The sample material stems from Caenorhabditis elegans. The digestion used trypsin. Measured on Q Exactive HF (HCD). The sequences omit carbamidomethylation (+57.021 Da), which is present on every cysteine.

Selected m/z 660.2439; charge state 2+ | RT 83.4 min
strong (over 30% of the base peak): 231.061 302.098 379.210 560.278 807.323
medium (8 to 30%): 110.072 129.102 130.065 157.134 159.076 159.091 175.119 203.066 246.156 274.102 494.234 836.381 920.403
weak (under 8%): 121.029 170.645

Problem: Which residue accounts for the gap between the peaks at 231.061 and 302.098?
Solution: The residue matching the gap of 71.037 is alanine (A), residue mass 71.037.

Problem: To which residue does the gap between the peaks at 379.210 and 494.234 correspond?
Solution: Gap: 115.024 | Match: aspartate (D) | Residue mass: 115.027

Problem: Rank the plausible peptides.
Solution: DDALDS[Phospho]EDFGR, 99%

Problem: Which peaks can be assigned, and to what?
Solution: [(175.119, "y1"), (379.210, "y3"), (494.234, "y4"), (231.061, "b2"), (302.098, "b3"), (807.323, "y7-H3PO4"), (920.403, "y8-H3PO4"), (203.066, "a2"), (274.102, "a3")]

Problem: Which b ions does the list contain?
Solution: b2 and b3.

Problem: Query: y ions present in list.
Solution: y1, y3 and y4.